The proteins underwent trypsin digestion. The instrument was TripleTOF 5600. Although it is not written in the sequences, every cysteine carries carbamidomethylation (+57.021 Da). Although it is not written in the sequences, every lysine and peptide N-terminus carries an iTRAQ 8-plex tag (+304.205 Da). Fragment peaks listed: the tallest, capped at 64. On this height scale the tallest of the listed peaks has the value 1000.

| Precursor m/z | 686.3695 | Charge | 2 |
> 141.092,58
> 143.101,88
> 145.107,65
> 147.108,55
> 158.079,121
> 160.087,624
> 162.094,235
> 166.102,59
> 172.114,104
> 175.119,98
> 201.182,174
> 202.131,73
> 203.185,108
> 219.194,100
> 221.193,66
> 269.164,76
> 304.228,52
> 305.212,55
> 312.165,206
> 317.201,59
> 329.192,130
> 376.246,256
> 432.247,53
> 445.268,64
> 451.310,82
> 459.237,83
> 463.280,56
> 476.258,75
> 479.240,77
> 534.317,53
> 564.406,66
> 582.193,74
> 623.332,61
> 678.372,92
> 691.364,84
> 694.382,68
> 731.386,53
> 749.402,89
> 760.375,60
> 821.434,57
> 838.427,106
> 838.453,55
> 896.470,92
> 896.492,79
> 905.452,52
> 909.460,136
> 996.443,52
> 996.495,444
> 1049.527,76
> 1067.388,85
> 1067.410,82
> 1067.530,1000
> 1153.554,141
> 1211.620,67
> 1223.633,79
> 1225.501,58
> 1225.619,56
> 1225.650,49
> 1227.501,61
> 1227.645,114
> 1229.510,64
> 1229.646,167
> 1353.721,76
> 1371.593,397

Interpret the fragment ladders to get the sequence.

The precursor appears at m/z 686.3695 with charge 2+; its neutral mass is 1370.724 Da.

y series, read from the C-terminus, beginning at water plus a proton (19.018):
y1 175.119: +156.101 = R
y3 329.192: +154.073 = a gap that fits G + P (order open)
y4 476.258: +147.066 = F
y5 623.332: +147.074 = F
y 838.427: +215.095 = a gap that fits N + T, or Q + S (order open)
y 909.460: +71.033 = A
y 996.495: +87.035 = S
How far from the last y ion to MH+? 375.24 = A with the terminal +304.21

Take a proton (1.007) as the start and read the b series from the N-terminus:
b1 376.246: +375.239 = A with the terminal +304.21
b2 463.280: +87.034 = S
b3 534.317: +71.037 = A
b5 678.372: +144.055 = a gap that fits G + S (order open)
b6 749.402: +71.030 = A
b7 896.470: +147.068 = F

These steps get as far as ASA<gap 144.055>AFF<gap 154.073>R, leaving the gaps open.

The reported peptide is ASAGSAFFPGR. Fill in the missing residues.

144.055: GS, 144.053 by calculation
154.073: PG, 154.074 by calculation
The peptide's calculated mass is 1370.725 Da.

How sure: near certain
Marked peaks:
* 996.495 = y10
* 376.246 = b1
* 312.165 = y5++
* 909.460 = y9
* 329.192 = y3
* 838.427 = y8
* 175.119 = y1
* 896.470 = b7
* 678.372 = b5
* 749.402 = b6
* 459.237 = y4-NH3
* 476.258 = y4
* 445.268 = b2-H2O
* 623.332 = y5
* 463.280 = b2
* 305.212 = cleaved tag
* 731.386 = b6-H2O
* 534.317 = b3